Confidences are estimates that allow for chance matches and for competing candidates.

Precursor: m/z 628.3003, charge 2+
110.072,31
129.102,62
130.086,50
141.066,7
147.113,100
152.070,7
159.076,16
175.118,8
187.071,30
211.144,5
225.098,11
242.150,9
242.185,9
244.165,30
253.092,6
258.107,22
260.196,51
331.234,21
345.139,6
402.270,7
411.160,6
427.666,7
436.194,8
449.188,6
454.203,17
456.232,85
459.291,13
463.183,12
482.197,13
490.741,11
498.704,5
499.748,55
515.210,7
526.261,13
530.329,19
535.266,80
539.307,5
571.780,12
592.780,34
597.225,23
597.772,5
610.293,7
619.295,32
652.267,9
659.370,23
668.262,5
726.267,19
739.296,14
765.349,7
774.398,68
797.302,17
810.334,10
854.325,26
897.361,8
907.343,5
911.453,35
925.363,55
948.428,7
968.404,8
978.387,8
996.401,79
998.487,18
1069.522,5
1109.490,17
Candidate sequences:
- ADASHDEAGAALK (confidence 99%)
PTMs: none
Calculated monoisotopic mass: 1254.5840 Da
Explained intensity: 87%
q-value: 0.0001
Observed mass: 1254.586 Da
Order not shown by the fragments: none
Ions assigned: 147.113 [y1+] | 456.232 [y9++] | 535.266 [y11++] | 996.401 [b11+] | 774.398 [y8+] | 129.102 [y1-H2O+] | 925.363 [b10+] | 499.748 [y10++] | 260.196 [y2+] | 130.086 [y1-NH3+] | 911.453 [y9+] | 592.780 [y12++] | 619.295 [prec-H2O++] | 110.072 [H immonium] | 187.071 [b2+] | 854.325 [b9+] | 597.225 [b6+] | 659.370 [y7+] | 258.107 [b3+] | 331.234 [y3+] | 530.329 [y6+] | 726.267 [b7+] | 998.487 [y10+] | 454.203 [a5+] | 797.302 [b8+] | 1109.490 [b12+] | 159.076 [a2+] | 526.261 [y11-H2O++] | 482.197 [b5+] | 459.291 [y5+] | 463.183 [b10++] | 225.098 [internal-SH] | 490.741 [y10-H2O++] | 242.185 [y2-H2O+] | 978.387 [b11-H2O+] | 968.404 [a11+] | 427.666 [b9++] | 402.270 [y4+] | 253.092 [internal-HD] | 411.160 [internal-DASH] | 345.139 [b4+] | 1069.522 [y11+] | 498.704 [b11++]

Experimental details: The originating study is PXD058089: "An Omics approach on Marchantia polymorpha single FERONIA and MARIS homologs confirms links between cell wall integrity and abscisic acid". The material is from Marchantia polymorpha. Sample conditions: run type: fraction series; material: thallus with rhizoids; pooled conditions: Tak-1, Tak-2, Mpfer-1, Mpmri-1; extract: strong cation exchange fractionation; fraction: SCX fraction 5. Enzyme: trypsin. Data were collected with HCD fragmentation on Q Exactive Plus.